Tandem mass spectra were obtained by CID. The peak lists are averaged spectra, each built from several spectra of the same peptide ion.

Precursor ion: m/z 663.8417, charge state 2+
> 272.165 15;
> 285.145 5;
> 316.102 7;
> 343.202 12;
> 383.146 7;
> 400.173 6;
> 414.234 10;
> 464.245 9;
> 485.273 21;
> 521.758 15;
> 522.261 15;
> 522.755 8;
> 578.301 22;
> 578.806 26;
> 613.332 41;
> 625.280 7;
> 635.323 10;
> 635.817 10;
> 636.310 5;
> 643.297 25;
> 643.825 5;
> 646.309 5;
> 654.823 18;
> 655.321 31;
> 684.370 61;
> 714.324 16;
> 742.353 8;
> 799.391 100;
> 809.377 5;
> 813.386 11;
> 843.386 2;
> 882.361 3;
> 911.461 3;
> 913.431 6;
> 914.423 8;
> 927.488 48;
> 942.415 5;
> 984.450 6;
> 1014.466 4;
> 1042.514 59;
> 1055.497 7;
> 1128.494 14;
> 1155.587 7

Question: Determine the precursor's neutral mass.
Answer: 1325.669 Da. Working: subtract the proton mass 1.00728 from the m/z, then multiply by 2.

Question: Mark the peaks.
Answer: [(272.165, "y2 +PR"), (343.202, "y3 +A"), (414.234, "y4 +A"), (485.273, "y5 +A"), (613.332, "y6 +Q"), (684.370, "y7 +A"), (799.391, "y8 +D"), (927.488, "y9 +K"), (464.245, "y9²⁺"), (1042.514, "y10 +D"), (521.758, "y10²⁺"), (1155.587, "y11 +I"), (578.301, "y11²⁺"), (635.323, "y12²⁺ +N"), (285.145, "b3 +GNI"), (400.173, "b4 +D"), (643.297, "b6 +KD"), (714.324, "b7 +A"), (913.431, "b9 +QA"), (984.450, "b10 +A"), (1055.497, "b11 +A"), (383.146, "b4-NH3"), (625.280, "b6-H2O"), (654.823, "parent-H2O²⁺"), (655.321, "parent-NH3²⁺"), (522.261, "y10²⁺ isotope"), (522.755, "y10²⁺ 2nd isotope"), (578.806, "y11²⁺ isotope"), (635.817, "y12²⁺ isotope"), (636.310, "y12²⁺ 2nd isotope")]

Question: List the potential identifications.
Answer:
  GNIDKDAQAAAPR, 99%